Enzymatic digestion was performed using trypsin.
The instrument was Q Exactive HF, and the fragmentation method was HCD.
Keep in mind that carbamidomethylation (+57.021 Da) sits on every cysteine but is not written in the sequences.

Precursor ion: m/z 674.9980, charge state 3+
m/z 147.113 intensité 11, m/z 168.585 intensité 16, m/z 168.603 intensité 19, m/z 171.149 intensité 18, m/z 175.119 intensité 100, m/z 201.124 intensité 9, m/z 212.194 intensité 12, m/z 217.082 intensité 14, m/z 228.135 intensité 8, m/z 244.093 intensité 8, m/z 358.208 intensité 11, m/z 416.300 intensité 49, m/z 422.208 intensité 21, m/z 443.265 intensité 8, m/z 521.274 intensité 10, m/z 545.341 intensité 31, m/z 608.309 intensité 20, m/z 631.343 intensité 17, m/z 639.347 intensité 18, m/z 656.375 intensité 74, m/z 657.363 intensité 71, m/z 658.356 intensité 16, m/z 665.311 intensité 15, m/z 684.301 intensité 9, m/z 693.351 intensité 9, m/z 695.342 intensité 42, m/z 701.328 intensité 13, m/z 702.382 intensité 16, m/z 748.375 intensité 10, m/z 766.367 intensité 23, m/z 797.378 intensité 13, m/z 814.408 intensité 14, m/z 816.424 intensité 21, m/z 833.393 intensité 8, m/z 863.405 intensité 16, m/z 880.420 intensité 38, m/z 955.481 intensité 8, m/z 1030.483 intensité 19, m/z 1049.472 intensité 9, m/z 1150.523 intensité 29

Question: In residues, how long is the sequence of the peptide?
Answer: Residues: 20.

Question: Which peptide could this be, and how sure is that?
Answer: {"GDKTNQGISELNASSVGM[Oxidation]AK": 0.99}

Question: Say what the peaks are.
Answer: 147.113 is y(1), 201.124 is y(2)-NH3, 358.208 is y(4)-CH4SO, 422.208 is y(4), 521.274 is y(5), 608.309 is y(6), 631.343 is y(7)-CH4SO, 684.301 is b(7)-NH3, 695.342 is y(7), 701.328 is b(7), 702.382 is y(8)-CH4SO, 797.378 is b(8)-NH3, 814.408 is b(8), 816.424 is y(9)-CH4SO, 880.420 is y(9), 1030.483 is b(10)

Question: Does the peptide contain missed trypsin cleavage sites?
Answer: No cut occurred after K3, so the count is 1.